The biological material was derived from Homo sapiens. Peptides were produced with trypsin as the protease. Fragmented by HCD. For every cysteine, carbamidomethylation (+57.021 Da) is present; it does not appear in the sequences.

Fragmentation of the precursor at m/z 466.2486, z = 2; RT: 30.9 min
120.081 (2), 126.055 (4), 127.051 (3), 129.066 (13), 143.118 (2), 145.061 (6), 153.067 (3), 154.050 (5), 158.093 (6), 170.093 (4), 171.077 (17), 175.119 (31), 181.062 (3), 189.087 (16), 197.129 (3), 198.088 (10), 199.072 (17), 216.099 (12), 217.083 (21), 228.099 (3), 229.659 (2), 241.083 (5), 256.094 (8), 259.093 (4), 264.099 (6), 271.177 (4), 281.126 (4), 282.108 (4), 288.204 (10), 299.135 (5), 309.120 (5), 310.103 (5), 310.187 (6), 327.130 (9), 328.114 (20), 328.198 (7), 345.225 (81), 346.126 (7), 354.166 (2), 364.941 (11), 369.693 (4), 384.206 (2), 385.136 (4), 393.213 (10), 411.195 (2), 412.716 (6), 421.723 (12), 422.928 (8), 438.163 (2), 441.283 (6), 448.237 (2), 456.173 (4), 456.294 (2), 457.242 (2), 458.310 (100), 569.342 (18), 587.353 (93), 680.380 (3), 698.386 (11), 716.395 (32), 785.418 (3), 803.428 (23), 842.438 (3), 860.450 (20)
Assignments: 458.310 y4; 587.353 y5; 345.225 y3; 716.395 y6; 175.119 y1; 803.428 y7; 217.083 int. SE; 860.450 y8; 328.114 int. SEE-H2O; 569.342 y5-H2O; 199.072 int. SE-H2O; 189.087 int. SE-CO; 129.066 b2; 421.723 y8-H2O++; 216.099 b3; 698.386 y6-H2O; 198.088 b3-H2O; 288.204 y2; 393.213 y7-H2O++; 327.130 b4-H2O; 328.198 y3-NH3; 346.126 int. SEE; 158.093 y1-NH3; 145.061 int. GS; 441.283 y4-NH3; 241.083 int. EE-H2O; 456.173 b5-H2O; 271.177 y2-NH3; 259.093 int. EE; 842.438 y8-H2O; 127.051 int. GS-H2O; 785.418 y7-H2O; 457.242 precursor-H2O++; 229.659 y4++
Top hit: AGSEELGLR
Match confidence: secure, 99%
Mods: none
Calculated mass: 930.4771 Da
Precursor mass error: +6.0 ppm
Species: Homo sapiens
Observed mass: 930.483 Da
Stretches of unproven order: none